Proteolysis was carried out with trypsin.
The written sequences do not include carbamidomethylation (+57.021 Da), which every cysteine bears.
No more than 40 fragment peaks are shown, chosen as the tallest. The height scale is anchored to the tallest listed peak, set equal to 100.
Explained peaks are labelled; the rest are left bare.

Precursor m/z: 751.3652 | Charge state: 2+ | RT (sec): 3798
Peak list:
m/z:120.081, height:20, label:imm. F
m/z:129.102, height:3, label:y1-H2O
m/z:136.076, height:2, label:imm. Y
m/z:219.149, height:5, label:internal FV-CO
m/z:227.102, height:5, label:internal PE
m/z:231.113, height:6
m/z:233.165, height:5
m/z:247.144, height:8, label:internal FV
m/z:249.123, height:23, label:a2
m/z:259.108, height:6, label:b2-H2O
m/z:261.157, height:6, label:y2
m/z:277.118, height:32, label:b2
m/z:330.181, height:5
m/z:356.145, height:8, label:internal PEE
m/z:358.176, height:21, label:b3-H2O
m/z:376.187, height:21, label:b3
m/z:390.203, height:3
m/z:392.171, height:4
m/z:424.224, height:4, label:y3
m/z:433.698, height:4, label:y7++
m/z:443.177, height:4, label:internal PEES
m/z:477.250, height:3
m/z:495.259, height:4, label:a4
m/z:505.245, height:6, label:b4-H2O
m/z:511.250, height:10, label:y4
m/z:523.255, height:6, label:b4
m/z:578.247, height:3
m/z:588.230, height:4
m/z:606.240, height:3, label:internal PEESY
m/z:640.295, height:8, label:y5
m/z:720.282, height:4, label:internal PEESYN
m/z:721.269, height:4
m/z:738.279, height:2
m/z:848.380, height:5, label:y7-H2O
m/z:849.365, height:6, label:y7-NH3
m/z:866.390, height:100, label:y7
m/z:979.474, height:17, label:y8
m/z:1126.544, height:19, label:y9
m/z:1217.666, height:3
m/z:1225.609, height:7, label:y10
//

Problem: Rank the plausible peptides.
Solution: EFVFIPEESYNK (confidence 0.99)

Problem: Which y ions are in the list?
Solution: y2, y3, y4, y5, y7, y8, y9 and y10.

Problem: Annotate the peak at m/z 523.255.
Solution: m/z 523.255 corresponds to b4, i.e. the first 4 residues (EFVF), charge 1+.